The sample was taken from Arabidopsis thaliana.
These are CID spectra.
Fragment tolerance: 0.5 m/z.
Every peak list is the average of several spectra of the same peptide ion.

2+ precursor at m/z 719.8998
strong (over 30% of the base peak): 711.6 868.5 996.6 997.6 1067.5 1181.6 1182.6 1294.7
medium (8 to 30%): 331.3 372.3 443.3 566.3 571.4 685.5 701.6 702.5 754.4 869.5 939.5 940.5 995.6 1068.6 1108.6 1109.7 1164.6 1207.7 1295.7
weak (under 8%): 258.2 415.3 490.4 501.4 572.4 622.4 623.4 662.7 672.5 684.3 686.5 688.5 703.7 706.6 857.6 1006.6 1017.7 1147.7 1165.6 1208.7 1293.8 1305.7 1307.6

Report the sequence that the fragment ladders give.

The precursor appears at m/z 719.8998 with charge 2+; its neutral mass is 1437.785 Da.

Beginning at water plus a proton (19.018), read the y ions from the C-terminus:
y(n) 331.3: +312.3 = perhaps R + R
y(n) 754.4: +423.1 = unidentified residues
y(n) 868.5: +114.1 = N
y(n) 939.5: +71.0 = A
y(n) 996.6: +57.1 = G
y(n) 1067.5: +70.9 = A
y(n) 1181.6: +114.1 = N
Beyond the last y ion, up to the whole peptide (MH+): 257.2 = L/I with the terminal +144.10

Series: b; read from: N-terminus; start: a proton (1.007):
b1 258.2: +257.2 = L/I with the terminal +144.10
b2 372.3: +114.1 = N
b3 443.3: +71.0 = A
b(n) 571.4: +128.1 = a gap consistent with Q, or A + G
b(n) 685.5: +114.1 = N
b(n) 995.6: +310.1 = a gap consistent with F + Y, or M(+15.99) + Y
b(n) 1108.6: +113.0 = L/I
b(n) 1207.7: +99.1 = V
Whole peptide (MH+, less water) minus the last b ion: 213.1 = a gap consistent with G + R, or N + V

What the steps support is (+144.10)-LNAGAN<gap 310.1>LV<gap 213.1>; they leave the rest open. L stands for leucine or isoleucine, which have the same mass.

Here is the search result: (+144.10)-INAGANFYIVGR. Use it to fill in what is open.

- FY: calculated 310.132, observed 310.1
- GR: calculated 213.123, observed 213.1
The peptide's calculated mass is 1437.785 Da.

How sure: 99%
Marked peaks:
y3	331.3
y6	754.4
y7	868.5
y8	939.5
y9	996.6
y10	1067.5
y11	1181.6
b1	258.2
b2	372.3
b3	443.3
b5	571.4
b6	685.5
b8	995.6
b9	1108.6
b10	1207.7
y11-NH3	1164.6
a3	415.3
b5 isotope	572.4
b6 isotope	686.5
y7 isotope	869.5
y8 isotope	940.5
y9 isotope	997.6
y10 isotope	1068.6
b9 isotope	1109.7
y11-NH3 isotope	1165.6
y11 isotope	1182.6
b10 isotope	1208.7